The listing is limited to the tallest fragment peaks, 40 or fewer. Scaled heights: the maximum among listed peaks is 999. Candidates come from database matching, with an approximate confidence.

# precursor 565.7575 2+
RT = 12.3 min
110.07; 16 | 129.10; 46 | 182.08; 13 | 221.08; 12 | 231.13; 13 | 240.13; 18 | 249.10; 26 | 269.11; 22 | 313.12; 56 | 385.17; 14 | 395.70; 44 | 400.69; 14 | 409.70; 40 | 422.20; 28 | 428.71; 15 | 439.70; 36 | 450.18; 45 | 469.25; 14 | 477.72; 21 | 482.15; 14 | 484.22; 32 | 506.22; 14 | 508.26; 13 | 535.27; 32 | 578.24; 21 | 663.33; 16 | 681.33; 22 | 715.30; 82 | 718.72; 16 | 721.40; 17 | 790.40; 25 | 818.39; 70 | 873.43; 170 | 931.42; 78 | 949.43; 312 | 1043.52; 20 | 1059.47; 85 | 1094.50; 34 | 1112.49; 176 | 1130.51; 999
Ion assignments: y(1) = 182.08; y(2) = 313.12; y(3) = 450.18; y(4) = 578.24; y(5) = 715.30; y(6)^2 = 422.20; y(8) = 1059.47; b(6) = 681.33; b(7) = 818.39; b(7)^2 = 409.70; b(8) = 949.43; y(7)-18^2 = 477.72; b(5)-18 = 535.27; b(6)-18 = 663.33; b(7)-18^2 = 400.69; b(8)-18 = 931.42; a(7) = 790.40; precursor = 1130.51; immonium H = 110.07
Leading candidate: ASEKHQHMY (confident, 99%)
Molecular formula: C48H71N15O15S
Theoretical neutral mass: 1129.4975 Da
Mass error: +2.6 ppm
Explained intensity: 72%
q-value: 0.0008
Protein: Carnitine O-palmitoyltransferase 1, liver isoform (CPT1A, P50416)
Residues: 636-644
Organism: Homo sapiens
Precursor neutral mass: 1129.500 Da
Order not fixed by the main ion series: S2-E3

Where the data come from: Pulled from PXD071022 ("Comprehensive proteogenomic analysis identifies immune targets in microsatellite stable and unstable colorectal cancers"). Sampled organism(s): Homo sapiens. The sample: material: primary tumor tissue (colon); clinical group: colorectal adenocarcinoma; extract: HLA class I peptides (W6/32 immunoprecipitation). The workflow contained no protease digestion step. Instrument used: Orbitrap Ascend.